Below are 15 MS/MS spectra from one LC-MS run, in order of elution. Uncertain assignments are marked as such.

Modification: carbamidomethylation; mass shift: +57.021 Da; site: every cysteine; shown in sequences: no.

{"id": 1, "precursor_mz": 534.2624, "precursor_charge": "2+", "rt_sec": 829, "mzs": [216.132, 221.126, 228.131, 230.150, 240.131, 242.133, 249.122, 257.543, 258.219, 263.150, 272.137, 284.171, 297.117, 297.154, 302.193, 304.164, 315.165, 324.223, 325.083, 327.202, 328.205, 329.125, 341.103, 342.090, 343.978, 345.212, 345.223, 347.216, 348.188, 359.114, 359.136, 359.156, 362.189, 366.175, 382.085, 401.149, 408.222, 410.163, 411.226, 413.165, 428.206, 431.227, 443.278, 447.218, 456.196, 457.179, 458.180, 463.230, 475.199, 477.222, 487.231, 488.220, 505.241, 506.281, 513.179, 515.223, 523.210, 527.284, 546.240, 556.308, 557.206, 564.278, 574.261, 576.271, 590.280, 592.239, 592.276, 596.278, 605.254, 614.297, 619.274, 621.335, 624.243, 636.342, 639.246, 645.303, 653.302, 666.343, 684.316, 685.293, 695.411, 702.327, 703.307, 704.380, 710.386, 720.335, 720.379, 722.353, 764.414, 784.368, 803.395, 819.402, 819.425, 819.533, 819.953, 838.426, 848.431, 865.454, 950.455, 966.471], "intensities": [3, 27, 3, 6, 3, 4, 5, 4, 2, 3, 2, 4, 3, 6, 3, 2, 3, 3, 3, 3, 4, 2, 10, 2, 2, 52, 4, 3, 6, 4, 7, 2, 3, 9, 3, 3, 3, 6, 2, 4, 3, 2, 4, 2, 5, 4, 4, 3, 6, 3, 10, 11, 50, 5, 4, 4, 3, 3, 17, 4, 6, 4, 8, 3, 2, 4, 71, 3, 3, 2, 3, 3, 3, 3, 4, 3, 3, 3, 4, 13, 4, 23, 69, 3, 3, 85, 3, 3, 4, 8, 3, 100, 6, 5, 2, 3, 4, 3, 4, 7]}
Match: TFVQSCPTK
Assignment confidence: 0.99
Close rivals: none
Precursor mass error: -1.4 ppm
Neutral mass: 1066.510 Da
Peak labels: 221.126 a2, 228.131 int. VQ, 230.150 y2-18, 249.122 b2, 297.154 int. VQS-18, 315.165 int. VQS, 327.202 y3-18, 345.212 y3, 348.188 b3, 359.136 int. CPT, 475.199 int. VQSC, 487.231 y4-18, 488.220 y4-17, 505.241 y4, 574.261 y5-18, 592.276 y5, 702.327 y6-18, 703.307 y6-17, 720.335 y6, 819.402 y7, 966.471 y8

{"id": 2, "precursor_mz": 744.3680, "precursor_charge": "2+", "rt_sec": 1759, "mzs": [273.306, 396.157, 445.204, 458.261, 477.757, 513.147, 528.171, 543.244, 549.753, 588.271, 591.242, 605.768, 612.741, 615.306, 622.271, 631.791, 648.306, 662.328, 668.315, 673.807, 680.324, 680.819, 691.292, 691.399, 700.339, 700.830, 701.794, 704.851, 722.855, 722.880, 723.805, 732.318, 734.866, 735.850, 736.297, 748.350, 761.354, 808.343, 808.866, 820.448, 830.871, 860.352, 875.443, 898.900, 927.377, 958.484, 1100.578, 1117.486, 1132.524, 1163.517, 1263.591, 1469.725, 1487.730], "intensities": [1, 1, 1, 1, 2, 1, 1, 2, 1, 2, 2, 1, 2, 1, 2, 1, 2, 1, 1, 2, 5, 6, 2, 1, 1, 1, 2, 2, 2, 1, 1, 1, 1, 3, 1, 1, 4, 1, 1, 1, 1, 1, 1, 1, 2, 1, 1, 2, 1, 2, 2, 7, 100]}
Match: KPVCEITCEVPR
Assignment confidence: 0.90
Close rivals: none
Precursor mass error: -3.9 ppm
From protein: Complement factor H-like isoform X1 (LOC109046645, A0A9Q9VNF0)
Neutral mass: 1486.721 Da
Peak labels: 631.791 y10^2+, 648.306 b11-18^2+, 680.324 y11^2+, 735.850 parent-17^2+, 761.354 y6, 1117.486 b9, 1163.517 y9, 1487.730 parent

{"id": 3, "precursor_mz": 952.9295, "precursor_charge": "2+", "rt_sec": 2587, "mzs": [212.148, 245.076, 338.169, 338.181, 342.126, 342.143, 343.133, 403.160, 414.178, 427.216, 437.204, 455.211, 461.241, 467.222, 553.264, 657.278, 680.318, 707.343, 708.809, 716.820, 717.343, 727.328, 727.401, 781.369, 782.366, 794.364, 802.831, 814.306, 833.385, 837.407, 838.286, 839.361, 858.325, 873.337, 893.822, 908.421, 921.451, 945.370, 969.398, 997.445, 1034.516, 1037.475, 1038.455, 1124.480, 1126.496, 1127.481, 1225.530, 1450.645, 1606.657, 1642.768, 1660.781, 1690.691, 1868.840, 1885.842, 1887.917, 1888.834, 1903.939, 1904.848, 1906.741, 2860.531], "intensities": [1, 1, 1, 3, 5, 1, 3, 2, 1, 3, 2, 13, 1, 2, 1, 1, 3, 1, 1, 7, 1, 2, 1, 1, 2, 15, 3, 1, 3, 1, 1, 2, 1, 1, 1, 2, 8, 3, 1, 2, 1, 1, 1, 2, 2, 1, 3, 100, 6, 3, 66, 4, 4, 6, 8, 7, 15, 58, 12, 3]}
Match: DEPLPQTSENPETEYR
Assignment confidence: 0.99
Close rivals: none
Precursor mass error: +0.5 ppm
Neutral mass: 1903.844 Da
Peak labels: 245.076 b2, 338.181 y2, 342.126 b3, 427.216 a4, 437.204 b4-18, 455.211 b4, 467.222 y3, 657.278 int. PQTSEN, 680.318 b6, 716.820 y12-18^2+, 781.369 b7, 782.366 y13^2+, 794.364 y6, 997.445 b9, 1124.480 y9, 1225.530 y10, 1450.645 y12, 1642.768 y14-18, 1660.781 y14, 1904.848 parent

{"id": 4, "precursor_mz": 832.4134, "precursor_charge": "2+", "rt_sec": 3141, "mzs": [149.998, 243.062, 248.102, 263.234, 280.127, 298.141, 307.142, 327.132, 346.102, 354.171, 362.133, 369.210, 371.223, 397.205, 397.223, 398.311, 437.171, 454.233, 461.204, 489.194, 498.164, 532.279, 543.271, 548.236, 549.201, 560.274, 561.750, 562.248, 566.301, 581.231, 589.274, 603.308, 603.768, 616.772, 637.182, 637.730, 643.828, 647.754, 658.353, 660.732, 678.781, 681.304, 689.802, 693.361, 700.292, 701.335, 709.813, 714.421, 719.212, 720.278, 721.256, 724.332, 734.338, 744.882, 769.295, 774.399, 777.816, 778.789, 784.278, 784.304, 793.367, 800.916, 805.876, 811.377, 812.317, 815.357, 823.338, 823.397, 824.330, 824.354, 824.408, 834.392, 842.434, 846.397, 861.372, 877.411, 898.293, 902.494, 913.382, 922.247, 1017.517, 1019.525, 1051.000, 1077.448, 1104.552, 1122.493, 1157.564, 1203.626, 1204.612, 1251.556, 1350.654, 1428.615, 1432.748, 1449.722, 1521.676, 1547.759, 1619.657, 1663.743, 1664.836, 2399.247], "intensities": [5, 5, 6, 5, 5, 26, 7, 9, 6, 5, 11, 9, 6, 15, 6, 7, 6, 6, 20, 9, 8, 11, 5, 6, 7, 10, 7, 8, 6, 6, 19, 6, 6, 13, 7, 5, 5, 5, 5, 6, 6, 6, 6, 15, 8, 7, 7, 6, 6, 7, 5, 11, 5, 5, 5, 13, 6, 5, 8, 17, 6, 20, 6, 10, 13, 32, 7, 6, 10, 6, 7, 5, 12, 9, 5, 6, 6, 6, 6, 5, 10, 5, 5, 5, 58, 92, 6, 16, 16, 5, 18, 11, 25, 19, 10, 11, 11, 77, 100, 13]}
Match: VDVM(ox)VSDSNNVVEIK
Assignment confidence: 0.90
Close rivals: none
Precursor mass error: -0.7 ppm
Neutral mass: 1662.812 Da
Peak labels: 397.205 b4-64, 461.204 b4, 532.279 a5, 560.274 b5, 902.494 y8, 1017.517 y9, 1077.448 b10, 1104.552 y10, 1203.626 y11, 1350.654 y12, 1449.722 y13

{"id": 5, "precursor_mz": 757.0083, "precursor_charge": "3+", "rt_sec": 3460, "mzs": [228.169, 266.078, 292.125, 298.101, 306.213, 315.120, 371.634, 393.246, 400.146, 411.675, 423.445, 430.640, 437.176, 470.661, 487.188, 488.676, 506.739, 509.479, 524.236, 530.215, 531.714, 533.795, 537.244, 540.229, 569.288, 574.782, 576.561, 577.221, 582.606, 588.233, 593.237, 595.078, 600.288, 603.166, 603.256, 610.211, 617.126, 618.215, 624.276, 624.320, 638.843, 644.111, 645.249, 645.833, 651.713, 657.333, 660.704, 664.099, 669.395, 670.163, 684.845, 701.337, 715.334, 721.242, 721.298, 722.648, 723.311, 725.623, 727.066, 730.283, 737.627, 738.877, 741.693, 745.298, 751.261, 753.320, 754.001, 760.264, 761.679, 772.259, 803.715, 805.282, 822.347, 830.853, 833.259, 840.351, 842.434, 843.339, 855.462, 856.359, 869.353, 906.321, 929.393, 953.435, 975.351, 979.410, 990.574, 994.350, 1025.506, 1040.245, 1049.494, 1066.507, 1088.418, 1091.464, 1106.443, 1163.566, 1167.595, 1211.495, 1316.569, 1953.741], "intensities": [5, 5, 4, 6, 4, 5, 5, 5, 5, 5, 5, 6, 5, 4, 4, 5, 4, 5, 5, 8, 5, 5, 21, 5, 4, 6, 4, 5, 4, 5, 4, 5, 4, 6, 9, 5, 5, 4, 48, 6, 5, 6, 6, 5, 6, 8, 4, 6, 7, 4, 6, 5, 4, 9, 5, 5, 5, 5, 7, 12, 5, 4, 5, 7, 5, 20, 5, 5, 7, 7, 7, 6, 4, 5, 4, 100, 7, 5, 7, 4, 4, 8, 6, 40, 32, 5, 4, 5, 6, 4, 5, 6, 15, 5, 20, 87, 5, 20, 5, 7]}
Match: GQESQDCTSLPLISESTTCR
Assignment confidence: 0.99
Close rivals: none
Precursor mass error: +1.4 ppm
Neutral mass: 2268.003 Da
Peak labels: 298.101 b3-17, 411.675 y7-18^2+, 530.215 b5, 537.244 y4, 624.276 y5, 638.843 y11^2+, 645.249 b6, 753.320 y6, 805.282 b7, 822.347 y7-18, 840.351 y7, 906.321 b8, 953.435 y8, 975.351 b9-18, 1049.494 y9-17, 1066.507 y9, 1088.418 b10-18, 1106.443 b10, 1163.566 y10, 1316.569 b12

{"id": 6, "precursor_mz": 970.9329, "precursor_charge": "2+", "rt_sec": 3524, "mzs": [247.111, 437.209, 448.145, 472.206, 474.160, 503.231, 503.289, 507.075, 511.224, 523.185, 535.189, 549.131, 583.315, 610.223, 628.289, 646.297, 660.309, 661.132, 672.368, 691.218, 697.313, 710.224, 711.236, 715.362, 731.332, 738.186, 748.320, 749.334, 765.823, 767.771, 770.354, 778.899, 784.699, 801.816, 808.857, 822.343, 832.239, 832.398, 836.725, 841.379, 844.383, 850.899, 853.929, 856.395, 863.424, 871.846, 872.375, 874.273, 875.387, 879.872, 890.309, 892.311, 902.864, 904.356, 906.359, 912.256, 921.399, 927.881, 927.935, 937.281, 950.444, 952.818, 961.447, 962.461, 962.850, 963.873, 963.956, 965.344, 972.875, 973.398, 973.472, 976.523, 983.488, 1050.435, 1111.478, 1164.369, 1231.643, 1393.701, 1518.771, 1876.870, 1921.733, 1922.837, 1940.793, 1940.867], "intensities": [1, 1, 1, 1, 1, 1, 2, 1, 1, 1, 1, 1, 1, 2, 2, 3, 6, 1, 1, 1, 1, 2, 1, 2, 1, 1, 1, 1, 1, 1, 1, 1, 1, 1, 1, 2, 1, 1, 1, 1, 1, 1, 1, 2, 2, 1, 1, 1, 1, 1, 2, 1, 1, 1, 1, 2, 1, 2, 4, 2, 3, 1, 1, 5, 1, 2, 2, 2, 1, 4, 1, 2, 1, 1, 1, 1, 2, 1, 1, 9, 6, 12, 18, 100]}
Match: SPSMM(ox)CPGTSLCISQIR
Assignment confidence: 0.45
Close rivals: SPSM(ox)MCPGTSLCISQIR - 0.15
Neutral mass: 1939.851 Da
Peak labels (first sequence): 503.289 y4, 710.224 b6, 965.344 b9, 976.523 y8, 1231.643 y11

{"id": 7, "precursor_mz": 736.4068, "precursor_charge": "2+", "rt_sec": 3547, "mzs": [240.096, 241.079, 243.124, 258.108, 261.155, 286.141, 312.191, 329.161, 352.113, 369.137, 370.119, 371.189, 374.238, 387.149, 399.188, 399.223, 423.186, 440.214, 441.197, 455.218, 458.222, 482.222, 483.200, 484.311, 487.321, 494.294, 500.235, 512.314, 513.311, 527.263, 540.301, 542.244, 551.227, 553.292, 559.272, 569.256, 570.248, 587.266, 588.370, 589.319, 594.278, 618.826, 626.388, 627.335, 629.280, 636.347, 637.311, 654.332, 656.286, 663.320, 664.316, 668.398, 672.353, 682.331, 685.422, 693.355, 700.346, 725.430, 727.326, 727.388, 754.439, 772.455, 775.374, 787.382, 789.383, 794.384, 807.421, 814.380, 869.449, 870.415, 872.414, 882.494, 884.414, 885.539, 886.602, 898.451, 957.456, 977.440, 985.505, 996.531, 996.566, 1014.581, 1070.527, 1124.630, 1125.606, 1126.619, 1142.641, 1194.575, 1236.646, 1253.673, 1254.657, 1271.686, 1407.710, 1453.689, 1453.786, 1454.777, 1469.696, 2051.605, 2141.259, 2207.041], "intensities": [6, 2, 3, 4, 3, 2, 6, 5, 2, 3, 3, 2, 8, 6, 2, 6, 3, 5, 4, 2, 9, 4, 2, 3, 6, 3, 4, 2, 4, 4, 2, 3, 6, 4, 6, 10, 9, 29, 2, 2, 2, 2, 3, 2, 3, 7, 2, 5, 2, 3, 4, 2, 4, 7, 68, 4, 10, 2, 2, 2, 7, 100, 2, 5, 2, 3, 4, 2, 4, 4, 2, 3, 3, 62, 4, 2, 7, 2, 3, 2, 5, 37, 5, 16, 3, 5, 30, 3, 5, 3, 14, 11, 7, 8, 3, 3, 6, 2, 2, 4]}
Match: SLEQEISPTLINK
Assignment confidence: 0.99
Close rivals: none
Precursor mass error: +4.1 ppm
Neutral mass: 1470.799 Da
Peak labels: 240.096 int. EQ-18, 258.108 int. EQ, 261.155 y2, 286.141 int. SPT, 312.191 int. PTL, 369.137 int. EQE-18, 371.189 int. LEQ, 374.238 y3, 387.149 int. EQE, 399.223 int. ISPT, 440.214 b4-18, 441.197 b4-17, 458.222 b4, 487.321 y4, 500.235 int. LEQE, 559.272 a5, 569.256 b5-18, 587.266 b5, 588.370 y5, 627.335 y11-18^2+, 636.347 y11^2+, 668.398 y6-17, 672.353 a6, 685.422 y6, 700.346 b6, 754.439 y7-18, 772.455 y7, 787.382 b7, 885.539 y8, 996.566 y9-18, 1014.581 y9, 1124.630 y10-18, 1125.606 y10-17, 1142.641 y10, 1253.673 y11-18, 1254.657 y11-17, 1271.686 y11

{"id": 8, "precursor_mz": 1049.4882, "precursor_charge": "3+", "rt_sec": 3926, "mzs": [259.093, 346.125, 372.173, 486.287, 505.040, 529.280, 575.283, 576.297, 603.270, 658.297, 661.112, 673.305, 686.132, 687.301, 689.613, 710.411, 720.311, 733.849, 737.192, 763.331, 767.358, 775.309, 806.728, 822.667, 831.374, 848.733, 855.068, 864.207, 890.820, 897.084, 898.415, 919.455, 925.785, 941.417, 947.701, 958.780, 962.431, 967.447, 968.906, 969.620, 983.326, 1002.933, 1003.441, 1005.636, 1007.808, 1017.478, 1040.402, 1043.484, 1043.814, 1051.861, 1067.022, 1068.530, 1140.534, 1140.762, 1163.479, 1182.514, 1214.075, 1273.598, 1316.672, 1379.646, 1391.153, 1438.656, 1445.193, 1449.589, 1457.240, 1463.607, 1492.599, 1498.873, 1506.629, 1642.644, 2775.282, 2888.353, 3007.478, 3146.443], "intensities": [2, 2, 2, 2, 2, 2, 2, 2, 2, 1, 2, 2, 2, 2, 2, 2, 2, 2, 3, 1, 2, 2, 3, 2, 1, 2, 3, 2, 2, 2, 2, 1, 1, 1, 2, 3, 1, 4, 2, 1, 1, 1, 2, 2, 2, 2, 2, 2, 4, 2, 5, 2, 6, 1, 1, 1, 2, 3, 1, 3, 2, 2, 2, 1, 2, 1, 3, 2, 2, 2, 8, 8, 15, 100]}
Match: EEISGSTYFTVHTPMDQYTACGGKPLEK
Assignment confidence: 0.90
Close rivals: none
Precursor mass error: +1.8 ppm
Neutral mass: 3145.443 Da
Peak labels: 259.093 b2, 372.173 b3, 486.287 y4, 603.270 b6, 710.411 y7-18, 733.849 y13^2+, 898.415 y16^2+, 962.431 b17^2+, 1043.484 parent-18^3+, 1043.814 parent-17^3+, 1067.022 y19^2+, 1140.534 y20^2+, 1379.646 y25-17^2+, 2775.282 y25, 2888.353 y26, 3146.443 parent

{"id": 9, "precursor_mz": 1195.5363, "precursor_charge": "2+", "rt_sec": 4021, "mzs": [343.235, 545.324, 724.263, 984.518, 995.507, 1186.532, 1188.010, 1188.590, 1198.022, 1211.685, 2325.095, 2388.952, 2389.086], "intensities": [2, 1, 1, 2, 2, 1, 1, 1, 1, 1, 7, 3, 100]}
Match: M(ox)QEAM(ox)TQEVSDIFSDTTTPVK
Assignment confidence: 0.60
Close rivals: none
Neutral mass: 2389.058 Da
Peak labels: 343.235 y3, 545.324 y5, 724.263 b6, 995.507 y9, 1186.532 parent-18^2+

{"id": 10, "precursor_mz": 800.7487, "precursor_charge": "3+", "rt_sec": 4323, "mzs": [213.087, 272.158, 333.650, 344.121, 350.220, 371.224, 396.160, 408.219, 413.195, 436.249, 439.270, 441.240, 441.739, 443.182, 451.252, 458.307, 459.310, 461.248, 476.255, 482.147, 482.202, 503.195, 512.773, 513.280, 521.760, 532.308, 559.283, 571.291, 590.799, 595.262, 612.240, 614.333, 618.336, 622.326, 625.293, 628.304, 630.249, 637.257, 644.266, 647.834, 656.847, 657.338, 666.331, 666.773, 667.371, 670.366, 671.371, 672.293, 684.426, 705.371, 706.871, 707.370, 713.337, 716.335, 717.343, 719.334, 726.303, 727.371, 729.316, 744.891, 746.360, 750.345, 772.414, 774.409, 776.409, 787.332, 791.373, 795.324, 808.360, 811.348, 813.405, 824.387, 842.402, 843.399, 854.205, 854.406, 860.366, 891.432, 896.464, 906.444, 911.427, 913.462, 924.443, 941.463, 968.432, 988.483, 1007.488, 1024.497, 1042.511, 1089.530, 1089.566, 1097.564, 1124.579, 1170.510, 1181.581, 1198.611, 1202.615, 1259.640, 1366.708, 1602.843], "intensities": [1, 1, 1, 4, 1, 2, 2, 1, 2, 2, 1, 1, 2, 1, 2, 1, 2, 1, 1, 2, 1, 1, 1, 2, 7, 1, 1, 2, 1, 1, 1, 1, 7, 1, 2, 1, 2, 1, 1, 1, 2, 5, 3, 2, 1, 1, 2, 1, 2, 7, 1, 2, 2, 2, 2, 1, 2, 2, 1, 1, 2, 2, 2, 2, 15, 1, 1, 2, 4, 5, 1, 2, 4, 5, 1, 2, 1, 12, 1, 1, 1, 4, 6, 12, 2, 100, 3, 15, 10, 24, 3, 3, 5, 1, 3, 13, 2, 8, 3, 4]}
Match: VIGTQNNDVTVGITPDASCIIGR
Assignment confidence: 0.99
Close rivals: none
Precursor mass error: +5.3 ppm
Neutral mass: 2399.224 Da
Peak labels: 213.087 int. PD, 272.158 int. IGT, 344.121 int. NND, 371.224 b4, 458.307 y4, 618.336 y5, 644.266 int. PDASCI, 705.371 y6, 727.371 b7, 776.409 y7, 824.387 b8-18, 842.402 b8, 891.432 y8, 924.443 b9-17, 941.463 b9, 988.483 y9, 1024.497 b10-18, 1042.511 b10, 1089.530 y10, 1181.581 b12-17, 1198.611 b12, 1202.615 y11, 1259.640 y12

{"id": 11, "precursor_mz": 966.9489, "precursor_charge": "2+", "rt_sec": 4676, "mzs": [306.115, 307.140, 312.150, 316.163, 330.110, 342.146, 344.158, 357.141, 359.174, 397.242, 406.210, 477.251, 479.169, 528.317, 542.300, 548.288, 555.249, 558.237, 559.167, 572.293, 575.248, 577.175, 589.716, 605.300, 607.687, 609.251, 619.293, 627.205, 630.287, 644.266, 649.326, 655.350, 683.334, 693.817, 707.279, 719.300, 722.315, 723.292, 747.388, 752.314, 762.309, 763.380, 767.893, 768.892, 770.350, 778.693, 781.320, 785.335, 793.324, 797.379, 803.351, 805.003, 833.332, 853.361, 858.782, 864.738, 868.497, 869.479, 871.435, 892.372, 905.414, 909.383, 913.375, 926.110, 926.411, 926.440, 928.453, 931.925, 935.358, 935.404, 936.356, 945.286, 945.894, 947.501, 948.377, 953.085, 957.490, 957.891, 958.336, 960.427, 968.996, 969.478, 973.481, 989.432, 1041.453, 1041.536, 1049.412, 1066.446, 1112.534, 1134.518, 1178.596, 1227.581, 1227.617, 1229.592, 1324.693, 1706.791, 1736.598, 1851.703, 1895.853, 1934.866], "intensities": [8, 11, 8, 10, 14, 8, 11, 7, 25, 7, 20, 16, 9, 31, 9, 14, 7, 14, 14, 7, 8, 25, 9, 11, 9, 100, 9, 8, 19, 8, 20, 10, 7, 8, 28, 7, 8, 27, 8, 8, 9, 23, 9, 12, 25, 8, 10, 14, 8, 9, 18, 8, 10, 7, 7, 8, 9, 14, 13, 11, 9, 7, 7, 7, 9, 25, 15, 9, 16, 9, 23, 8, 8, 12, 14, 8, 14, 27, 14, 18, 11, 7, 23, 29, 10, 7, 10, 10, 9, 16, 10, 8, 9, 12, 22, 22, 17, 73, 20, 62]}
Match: NIMSEMSTIYNTAAVCK
Assignment confidence: 0.99
Close rivals: none
Precursor mass error: +2.1 ppm
Neutral mass: 1931.883 Da
Peak labels: 307.140 y2, 342.146 b3-17, 359.174 b3, 406.210 y3, 477.251 y4, 548.288 y5, 575.248 b5, 605.300 y11-18^2+, 649.326 y6, 763.380 y7, 793.324 b7, 926.440 y8, 989.432 b9-18, 1227.617 y11

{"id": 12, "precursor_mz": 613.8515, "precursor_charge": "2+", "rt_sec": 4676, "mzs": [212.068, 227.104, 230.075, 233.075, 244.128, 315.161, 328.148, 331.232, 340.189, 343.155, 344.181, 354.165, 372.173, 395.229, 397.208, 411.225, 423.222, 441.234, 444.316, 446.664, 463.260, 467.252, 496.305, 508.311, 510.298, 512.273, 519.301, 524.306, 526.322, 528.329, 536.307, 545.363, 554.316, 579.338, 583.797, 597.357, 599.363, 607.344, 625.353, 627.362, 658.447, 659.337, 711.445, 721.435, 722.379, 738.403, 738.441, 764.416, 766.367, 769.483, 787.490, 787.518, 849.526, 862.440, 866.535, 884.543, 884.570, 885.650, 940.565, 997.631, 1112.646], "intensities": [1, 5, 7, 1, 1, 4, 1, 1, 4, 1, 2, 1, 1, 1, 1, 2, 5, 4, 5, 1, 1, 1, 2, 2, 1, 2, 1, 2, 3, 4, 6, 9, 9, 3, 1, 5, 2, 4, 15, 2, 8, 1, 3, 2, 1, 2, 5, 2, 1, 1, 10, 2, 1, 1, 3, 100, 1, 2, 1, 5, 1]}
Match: NDIPEITLALK
Assignment confidence: 0.99
Close rivals: none
Precursor mass error: -2.7 ppm
Neutral mass: 1225.688 Da
Peak labels: 212.068 b2-18, 227.104 int. PE, 230.075 b2, 315.161 a3, 331.232 y3, 344.181 int. EIT, 441.234 int. PEIT, 444.316 y4, 545.363 y5, 554.316 int. PEITL, 625.353 int. PEITLA, 658.447 y6, 766.367 b7-17, 769.483 y7-18, 787.490 y7, 866.535 y8-18, 884.543 y8, 997.631 y9, 1112.646 y10

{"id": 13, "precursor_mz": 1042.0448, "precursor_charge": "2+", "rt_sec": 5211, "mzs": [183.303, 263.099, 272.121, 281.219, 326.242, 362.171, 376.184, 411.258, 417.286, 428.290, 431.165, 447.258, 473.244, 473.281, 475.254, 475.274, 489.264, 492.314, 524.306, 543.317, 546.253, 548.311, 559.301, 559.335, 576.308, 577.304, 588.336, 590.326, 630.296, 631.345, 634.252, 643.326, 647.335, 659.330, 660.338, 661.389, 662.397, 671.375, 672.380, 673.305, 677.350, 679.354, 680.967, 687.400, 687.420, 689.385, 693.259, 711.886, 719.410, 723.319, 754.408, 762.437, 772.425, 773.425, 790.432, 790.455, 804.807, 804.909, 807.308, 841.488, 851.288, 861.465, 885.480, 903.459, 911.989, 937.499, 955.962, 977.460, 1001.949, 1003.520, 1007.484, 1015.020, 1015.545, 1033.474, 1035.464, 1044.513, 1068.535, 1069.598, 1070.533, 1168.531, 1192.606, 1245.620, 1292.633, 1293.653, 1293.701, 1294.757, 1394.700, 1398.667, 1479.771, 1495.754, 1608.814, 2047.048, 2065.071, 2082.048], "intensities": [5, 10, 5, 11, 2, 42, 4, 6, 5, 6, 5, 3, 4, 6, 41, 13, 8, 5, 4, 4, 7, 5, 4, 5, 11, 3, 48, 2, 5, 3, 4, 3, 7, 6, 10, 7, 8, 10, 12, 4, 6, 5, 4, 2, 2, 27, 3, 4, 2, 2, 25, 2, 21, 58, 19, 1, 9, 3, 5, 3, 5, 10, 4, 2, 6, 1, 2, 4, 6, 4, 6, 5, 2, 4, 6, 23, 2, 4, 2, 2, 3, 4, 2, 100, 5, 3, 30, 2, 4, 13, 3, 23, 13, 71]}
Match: FDVILTTPQMYSVGDVGLK
Assignment confidence: 0.99
Close rivals: none
Precursor mass error: +2.1 ppm
From protein: Alpha-2-macroglobulin-like protein 1 (A0A8C1GZP0)
Neutral mass: 2082.075 Da
Peak labels: 263.099 b2, 272.121 int. VGD, 326.242 int. VIL, 362.171 b3, 447.258 a4, 475.254 b4, 588.336 b5, 647.335 y12^2+, 661.389 a6, 671.375 b6-18, 687.400 y7, 689.385 b6, 762.437 a7, 772.425 b7-18, 790.432 b7, 804.909 y15^2+, 861.465 y16^2+, 937.499 y9, 1015.545 b9, 1068.535 y10, 1292.633 b11-17, 1293.653 y12, 1394.700 y13, 1495.754 b13, 1608.814 y15

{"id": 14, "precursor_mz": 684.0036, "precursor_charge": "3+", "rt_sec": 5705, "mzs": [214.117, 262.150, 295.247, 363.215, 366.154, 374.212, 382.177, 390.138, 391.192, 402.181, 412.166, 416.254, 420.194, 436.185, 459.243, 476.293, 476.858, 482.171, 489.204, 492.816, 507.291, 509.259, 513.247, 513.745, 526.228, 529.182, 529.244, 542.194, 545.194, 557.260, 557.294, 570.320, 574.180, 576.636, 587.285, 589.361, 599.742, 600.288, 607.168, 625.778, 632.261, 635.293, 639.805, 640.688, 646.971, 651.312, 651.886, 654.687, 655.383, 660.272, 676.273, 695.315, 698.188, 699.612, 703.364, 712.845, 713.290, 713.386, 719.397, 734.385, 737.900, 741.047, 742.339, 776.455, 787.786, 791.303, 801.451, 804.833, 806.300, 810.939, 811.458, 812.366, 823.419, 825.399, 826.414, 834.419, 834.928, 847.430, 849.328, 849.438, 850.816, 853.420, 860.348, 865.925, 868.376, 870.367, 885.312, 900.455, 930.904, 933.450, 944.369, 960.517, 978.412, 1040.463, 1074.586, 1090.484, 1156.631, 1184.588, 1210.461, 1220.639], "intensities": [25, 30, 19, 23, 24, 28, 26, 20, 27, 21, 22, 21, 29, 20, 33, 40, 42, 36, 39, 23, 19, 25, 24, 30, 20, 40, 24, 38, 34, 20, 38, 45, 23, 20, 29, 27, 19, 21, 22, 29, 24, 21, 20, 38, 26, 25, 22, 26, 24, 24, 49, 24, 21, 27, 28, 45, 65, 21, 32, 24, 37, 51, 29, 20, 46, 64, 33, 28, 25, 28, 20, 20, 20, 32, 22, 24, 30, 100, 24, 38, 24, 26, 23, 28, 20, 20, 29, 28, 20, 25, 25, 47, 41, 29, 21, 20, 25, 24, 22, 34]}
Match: SVDPNM(ox)AVM(ox)LLNYLYFK
Assignment confidence: 0.90
Close rivals: none
Precursor mass error: -3.0 ppm
Neutral mass: 2048.989 Da
Peak labels: 570.320 y4, 660.272 b6, 713.290 b7-18, 812.366 b8-18, 826.414 y13^2+, 847.430 y6, 960.517 y7, 1090.484 b10, 1156.631 y9-64, 1220.639 y9

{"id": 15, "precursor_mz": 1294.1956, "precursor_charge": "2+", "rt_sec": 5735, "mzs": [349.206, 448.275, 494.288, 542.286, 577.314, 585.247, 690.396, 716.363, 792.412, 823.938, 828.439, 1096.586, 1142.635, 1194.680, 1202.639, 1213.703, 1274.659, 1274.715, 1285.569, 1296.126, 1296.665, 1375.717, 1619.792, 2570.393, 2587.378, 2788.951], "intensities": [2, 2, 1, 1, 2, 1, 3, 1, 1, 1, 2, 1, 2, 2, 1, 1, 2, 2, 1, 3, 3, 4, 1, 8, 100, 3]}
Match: LGTDTQVILLSATMPQEVLEVTTK
Assignment confidence: 0.90
Close rivals: none
Precursor mass error: -2.3 ppm
Neutral mass: 2586.377 Da
Peak labels: 349.206 y3, 448.275 y4, 577.314 y5, 690.396 y6, 823.938 y15^2+, 828.439 b8, 1194.680 b12-18, 1274.659 y11, 1375.717 y12, 2587.378 parent

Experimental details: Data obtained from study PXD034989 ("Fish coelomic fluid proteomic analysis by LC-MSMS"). Proteins were cut into peptides with trypsin. Instrument | timsTOF Pro.